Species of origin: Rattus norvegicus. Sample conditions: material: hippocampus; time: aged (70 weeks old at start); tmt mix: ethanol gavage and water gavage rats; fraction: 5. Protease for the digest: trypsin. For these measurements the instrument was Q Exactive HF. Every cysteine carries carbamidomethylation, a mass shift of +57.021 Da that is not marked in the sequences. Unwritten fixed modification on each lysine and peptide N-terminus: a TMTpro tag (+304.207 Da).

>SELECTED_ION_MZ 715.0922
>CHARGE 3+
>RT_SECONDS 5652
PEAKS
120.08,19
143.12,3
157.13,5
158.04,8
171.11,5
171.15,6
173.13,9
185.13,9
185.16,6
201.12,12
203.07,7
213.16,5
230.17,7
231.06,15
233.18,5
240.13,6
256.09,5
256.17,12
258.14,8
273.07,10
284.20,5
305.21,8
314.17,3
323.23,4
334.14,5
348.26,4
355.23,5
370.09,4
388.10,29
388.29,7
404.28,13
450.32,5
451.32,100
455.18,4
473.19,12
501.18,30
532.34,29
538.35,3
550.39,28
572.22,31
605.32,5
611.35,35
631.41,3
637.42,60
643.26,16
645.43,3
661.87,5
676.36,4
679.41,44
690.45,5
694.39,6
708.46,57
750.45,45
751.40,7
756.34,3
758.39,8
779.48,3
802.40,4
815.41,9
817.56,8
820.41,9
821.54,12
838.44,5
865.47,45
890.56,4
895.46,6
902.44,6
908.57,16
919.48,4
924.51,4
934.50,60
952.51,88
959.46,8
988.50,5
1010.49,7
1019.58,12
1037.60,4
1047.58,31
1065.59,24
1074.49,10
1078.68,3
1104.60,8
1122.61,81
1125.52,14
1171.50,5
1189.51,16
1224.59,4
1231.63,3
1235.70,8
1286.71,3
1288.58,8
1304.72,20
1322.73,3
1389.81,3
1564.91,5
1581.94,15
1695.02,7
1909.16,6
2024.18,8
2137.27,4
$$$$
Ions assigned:
m/z 451.32: y1
m/z 952.51: b6
m/z 1122.61: b8
m/z 637.42: y3
m/z 934.50: b6-H2O
m/z 708.46: y4
m/z 750.45: b4
m/z 865.47: b5
m/z 679.41: b3
m/z 1047.58: b7-H2O
m/z 532.34: b2
m/z 550.39: y2
m/z 1065.59: b7
m/z 1304.72: b10-H2O
m/z 120.08: Imm-F
m/z 908.57: y6
m/z 404.28: b1
m/z 201.12: int. SL
m/z 821.54: y5
m/z 173.13: int. SL-CO
m/z 185.13: int. LA
m/z 305.21: tag ion
m/z 1104.60: b8-H2O
m/z 258.14: int. SLG
m/z 1235.70: b9
m/z 203.07: int. DS
m/z 240.13: int. SLG-H2O
m/z 284.20: int. LGL
m/z 690.45: y4-H2O
m/z 334.14: int. FAD
m/z 171.11: int. LG
m/z 157.13: int. LA-CO
m/z 924.51: a6
m/z 890.56: y6-H2O
m/z 1037.60: a7
m/z 143.12: int. LG-CO
m/z 1078.68: y8
m/z 1322.73: b10
Best hit: VQFADSLGLSLASVK
Assignment confidence: confident
Modified residues: only the fixed ones
Elemental formula: C85[13C]14H165N19[15N]4O28
Mass error: +0.1 ppm
Matched intensity: 64%
Bond coverage: 14 of 14
Observed mass: 2142.255 Da